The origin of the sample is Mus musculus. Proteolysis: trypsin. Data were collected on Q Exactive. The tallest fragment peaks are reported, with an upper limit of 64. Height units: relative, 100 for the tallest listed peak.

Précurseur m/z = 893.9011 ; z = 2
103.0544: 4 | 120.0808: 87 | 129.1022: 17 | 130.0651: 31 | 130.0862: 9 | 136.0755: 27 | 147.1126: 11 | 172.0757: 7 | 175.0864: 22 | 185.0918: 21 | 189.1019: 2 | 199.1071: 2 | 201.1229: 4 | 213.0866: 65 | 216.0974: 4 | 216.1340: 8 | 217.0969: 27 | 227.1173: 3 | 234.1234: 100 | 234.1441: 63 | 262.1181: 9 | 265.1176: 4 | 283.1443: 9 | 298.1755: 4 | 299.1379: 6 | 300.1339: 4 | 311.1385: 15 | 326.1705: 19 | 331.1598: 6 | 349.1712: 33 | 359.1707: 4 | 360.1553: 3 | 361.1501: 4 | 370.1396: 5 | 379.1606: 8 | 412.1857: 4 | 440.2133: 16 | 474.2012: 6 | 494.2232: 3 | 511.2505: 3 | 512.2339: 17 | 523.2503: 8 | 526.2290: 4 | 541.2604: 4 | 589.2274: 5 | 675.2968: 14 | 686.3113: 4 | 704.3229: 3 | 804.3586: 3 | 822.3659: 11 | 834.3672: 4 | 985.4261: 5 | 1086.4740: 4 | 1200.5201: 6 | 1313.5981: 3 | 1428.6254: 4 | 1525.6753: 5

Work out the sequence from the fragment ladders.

Precursor m/z 893.9011, charge 2+, neutral mass 1785.788 Da.

y ladder (C-terminus first), start = water + proton (19.018):
y1 147.1126: +128.0948 = K
y2 234.1441: +87.0315 = S
y3 349.1712: +115.0271 = a gap consistent with D
y4 512.2339: +163.0627 = Y
y5 675.2968: +163.0629 = Y
y6 822.3659: +147.0691 = F
y7 985.4261: +163.0602 = Y
y8 1086.4740: +101.0479 = T
y9 1200.5201: +114.0461 = N
y10 1313.5981: +113.0780 = L/I
y11 1428.6254: +115.0273 = D
y12 1525.6753: +97.0499 = P
Gap between the last y ion and the whole peptide (MH+): 261.12 = a gap that could be F + N

Stepping through the b ions from the N-terminus, beginning from a proton (1.007):
b2 262.1181: +261.1108 = a gap that could be F + N
b3 359.1707: +97.0526 = P
b4 474.2012: +115.0305 = D

These steps get as far as [gap 261.1108]PDLNTYFYY[gap 115.0271]SK, leaving the gaps open. Leu and Ile weigh the same, so both are written L.

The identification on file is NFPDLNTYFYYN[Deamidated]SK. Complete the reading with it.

261.1108: NF, 261.111 by calculation
115.0271: N[Deamidated], 115.027 by calculation
The peptide's calculated mass is 1785.789 Da.

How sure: secure
Peaks accounted for:
147.1126  y1
234.1441  y2
349.1712  y3
512.2339  y4
675.2968  y5
822.3659  y6
985.4261  y7
1086.4740  y8
1200.5201  y9
1313.5981  y10
1428.6254  y11
1525.6753  y12
262.1181  b2
359.1707  b3
474.2012  b4
129.1022  y1-H2O
130.0862  y1-NH3
216.1340  y2-H2O
331.1598  y3-H2O
494.2232  y4-H2O
804.3586  y6-H2O
234.1234  a2
185.0918  internal-PD-CO
213.0866  internal-PD
216.0974  internal-NT
265.1176  internal-TY
283.1443  internal-YF-CO
311.1385  internal-YF
326.1705  internal-PDL
360.1553  internal-FPD
361.1501  internal-NTY-H2O
379.1606  internal-NTY
412.1857  internal-TYF
440.2133  internal-PDLN
526.2290  internal-NTYF
541.2604  internal-PDLNT
589.2274  internal-FYYN[Deamidated]
704.3229  internal-PDLNTY
120.0808  imm(F)
136.0755  imm(Y)